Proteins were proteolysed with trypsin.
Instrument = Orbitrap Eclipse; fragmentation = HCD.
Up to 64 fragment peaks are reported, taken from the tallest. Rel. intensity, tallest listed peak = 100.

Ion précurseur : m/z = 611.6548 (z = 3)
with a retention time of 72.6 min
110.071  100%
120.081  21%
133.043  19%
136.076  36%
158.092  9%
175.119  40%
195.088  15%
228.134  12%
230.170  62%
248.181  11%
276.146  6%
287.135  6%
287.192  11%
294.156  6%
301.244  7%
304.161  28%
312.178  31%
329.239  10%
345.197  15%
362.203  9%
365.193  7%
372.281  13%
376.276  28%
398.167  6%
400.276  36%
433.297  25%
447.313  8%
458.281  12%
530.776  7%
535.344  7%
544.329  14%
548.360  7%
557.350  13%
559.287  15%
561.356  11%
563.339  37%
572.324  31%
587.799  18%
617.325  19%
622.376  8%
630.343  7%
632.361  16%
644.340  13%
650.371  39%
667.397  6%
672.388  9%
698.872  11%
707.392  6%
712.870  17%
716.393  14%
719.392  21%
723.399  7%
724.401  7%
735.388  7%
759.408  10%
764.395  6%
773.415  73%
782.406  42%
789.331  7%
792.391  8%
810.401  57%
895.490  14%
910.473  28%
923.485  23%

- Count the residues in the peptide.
  Peptide length = 14 residues.

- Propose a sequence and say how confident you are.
  [TMT6plex]-GIYSC[Carbamidomethyl]IHGVAIEER (confidence 99%)

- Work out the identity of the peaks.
  110.071  imm(H)
773.415  y7
230.170  whole tag
810.401  b5
782.406  a5
175.119  y1
650.371  b4
563.339  b3
400.276  b2
136.076  imm(Y)
910.473  y8
304.161  y2
923.485  b6
133.043  imm(C(cam))
617.325  y5
632.361  b4-H2O
195.088  internal HG
559.287  b8^2+
716.393  y6
895.490  a6
372.281  a2
644.340  b10^2+
228.134  internal GVA
287.192  b1
158.092  y1-NH3
792.391  b5-H2O
622.376  a4
535.344  a3
530.776  b7^2+
365.193  internal HGVA
294.156  internal HGV
287.135  y2-NH3

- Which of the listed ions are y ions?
  y1, y2, y5, y6, y7 and y8.

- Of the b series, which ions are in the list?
  b1, b2, b3, b4, b5, b6, b7, b8 and b10.

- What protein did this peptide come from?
  Glutamate receptor ionotropic, NMDA 2B (Grin2b, Q01097), residues 867 to 880.